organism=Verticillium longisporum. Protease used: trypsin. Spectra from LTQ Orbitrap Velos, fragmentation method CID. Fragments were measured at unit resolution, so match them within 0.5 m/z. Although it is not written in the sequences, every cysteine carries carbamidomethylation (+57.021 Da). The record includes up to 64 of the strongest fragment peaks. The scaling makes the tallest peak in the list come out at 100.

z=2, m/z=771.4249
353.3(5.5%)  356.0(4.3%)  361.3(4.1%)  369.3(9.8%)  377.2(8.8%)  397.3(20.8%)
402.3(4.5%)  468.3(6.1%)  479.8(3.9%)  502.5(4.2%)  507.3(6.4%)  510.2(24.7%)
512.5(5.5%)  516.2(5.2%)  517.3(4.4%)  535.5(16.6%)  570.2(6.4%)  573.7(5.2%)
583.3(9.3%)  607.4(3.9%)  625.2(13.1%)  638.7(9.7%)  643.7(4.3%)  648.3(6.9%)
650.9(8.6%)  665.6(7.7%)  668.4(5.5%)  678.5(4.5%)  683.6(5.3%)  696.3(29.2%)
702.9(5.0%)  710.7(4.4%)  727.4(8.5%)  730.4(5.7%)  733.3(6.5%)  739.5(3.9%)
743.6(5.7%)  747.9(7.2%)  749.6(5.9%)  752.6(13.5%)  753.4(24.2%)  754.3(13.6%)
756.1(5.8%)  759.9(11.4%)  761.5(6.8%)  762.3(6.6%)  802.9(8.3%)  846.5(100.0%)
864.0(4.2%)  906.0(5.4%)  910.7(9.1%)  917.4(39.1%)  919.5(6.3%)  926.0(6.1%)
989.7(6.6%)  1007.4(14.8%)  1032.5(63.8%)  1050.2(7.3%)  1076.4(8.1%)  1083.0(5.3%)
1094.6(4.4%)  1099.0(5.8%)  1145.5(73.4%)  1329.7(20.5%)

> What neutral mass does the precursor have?
1540.835 Da, found by subtracting 1.00728 from the m/z and multiplying the difference by 2.

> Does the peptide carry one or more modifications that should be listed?
No modifications to list.

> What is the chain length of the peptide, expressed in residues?
15 residues long.

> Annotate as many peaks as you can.
377.2,y3 +DDK
535.5,y5 +SA
648.3,y6 +L
846.5,y8 +PT
917.4,y9 +A
1032.5,y10 +D
1145.5,y11 +L
1329.7,y13 +AI
397.3,b4
510.2,b5 +L
625.2,b6 +D
696.3,b7 +A
1007.4,b10 +PTL
1094.6,b11 +S
607.4,b6-H2O
678.5,b7-H2O
989.7,b10-H2O
1076.4,b11-H2O
369.3,a4
668.4,a7

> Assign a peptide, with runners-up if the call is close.
LVAILDAPTLSADDK
Confidence: very high, 99%

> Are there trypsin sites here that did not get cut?
The peptide contains none.

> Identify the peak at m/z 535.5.
That's y5 at m/z 535.5, in other words the last 5 residues (SADDK), charge 1+.

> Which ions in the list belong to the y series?
y3, y5, y6, y8, y9, y10, y11 and y13.